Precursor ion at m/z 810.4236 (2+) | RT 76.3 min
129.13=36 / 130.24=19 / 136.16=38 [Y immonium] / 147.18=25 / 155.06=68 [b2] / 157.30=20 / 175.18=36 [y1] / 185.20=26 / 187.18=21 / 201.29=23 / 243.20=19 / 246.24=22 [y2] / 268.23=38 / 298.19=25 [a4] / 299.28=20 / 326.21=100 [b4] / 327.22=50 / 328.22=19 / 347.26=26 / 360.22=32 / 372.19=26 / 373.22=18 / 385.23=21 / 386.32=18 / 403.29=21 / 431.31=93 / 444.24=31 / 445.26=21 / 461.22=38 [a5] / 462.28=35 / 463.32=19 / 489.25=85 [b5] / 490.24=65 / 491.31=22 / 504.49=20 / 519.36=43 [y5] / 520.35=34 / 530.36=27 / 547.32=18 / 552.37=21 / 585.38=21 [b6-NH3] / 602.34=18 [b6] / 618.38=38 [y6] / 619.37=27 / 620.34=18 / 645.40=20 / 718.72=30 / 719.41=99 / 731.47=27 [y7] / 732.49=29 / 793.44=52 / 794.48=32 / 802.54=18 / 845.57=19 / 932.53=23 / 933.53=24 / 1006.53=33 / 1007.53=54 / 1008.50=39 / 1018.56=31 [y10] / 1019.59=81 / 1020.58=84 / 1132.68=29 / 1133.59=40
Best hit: [Delta:H(2)C(2)]-AGGNYLSSLLVGSEAR
Assignment confidence: 0.90
Theoretical neutral mass: 1618.8315 Da | Error: +0.7 ppm | Share of listed intensity explained: 26% | Bonds covered: 9 of 15 | Precursor neutral mass: 1618.833 Da | Order not shown by the fragments: A1-G2, G3-N4, S7-L9, G12-E14

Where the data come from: Conditions of this sample: organism: Salmonella enterica serovar Typhimurium; material: cells; medium: M9CA medium with glucose. The peptides come from proteins digested with trypsin. Run on Orbitrap Fusion Lumos. Fragment masses are of low resolution, good to about 0.5 m/z.